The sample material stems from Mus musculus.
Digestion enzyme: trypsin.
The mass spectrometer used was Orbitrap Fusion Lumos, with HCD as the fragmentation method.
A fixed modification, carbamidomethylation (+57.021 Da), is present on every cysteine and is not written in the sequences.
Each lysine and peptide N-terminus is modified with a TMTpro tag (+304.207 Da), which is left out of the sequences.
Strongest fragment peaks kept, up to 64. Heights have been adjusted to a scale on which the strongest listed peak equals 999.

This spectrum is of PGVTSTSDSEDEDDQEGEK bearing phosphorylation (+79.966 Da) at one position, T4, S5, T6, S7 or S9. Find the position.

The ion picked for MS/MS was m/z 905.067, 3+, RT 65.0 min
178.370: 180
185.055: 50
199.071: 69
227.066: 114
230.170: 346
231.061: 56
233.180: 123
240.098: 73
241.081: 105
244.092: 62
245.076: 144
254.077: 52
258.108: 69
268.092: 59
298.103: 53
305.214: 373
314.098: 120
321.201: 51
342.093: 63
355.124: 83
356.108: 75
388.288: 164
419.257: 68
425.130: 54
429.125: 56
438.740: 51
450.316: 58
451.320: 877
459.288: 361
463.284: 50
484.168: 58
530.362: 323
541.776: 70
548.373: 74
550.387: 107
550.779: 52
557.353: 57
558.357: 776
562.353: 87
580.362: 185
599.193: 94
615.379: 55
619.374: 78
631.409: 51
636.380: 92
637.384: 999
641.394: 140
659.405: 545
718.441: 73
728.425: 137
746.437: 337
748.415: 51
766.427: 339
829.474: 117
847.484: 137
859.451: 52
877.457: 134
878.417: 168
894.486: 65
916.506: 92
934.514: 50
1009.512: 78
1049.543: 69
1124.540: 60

The ion evidence from b7 at 934.514 and b8 at 1049.543 matches a modified S9 and not a modification on S7. Judged by b6 at 847.484, b7 at 934.514 and b8 at 1049.543, the fit is to S9 and not to T6. S9 accounts for b5 at 746.437, b6 at 847.484 and b8 at 1049.543, which S5 cannot do. The modification sits at S9, so the peptide is PGVTSTSDS(ph)EDEDDQEGEK.

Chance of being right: 0.98
Peak assignments:
227.066: int. ED-H2O
231.061: int. DD
240.098: int. QE-H2O
244.092: int. DQ
245.076: int. ED
258.108: int. QE
305.214: whole tag
438.740: y5-H2O++
451.320: y1
459.288: b2
530.362: a3
558.357: b3
562.353: y2-H2O
580.362: y2
619.374: y3-H2O
631.409: a4
637.384: y3
641.394: b4-H2O
659.405: b4
718.441: a5
728.425: b5-H2O
746.437: b5
748.415: y4-H2O
766.427: y4
829.474: b6-H2O
847.484: b6
877.457: y5-NH3
894.486: y5
916.506: b7-H2O
934.514: b7
1009.512: y6
1049.543: b8
1124.540: y7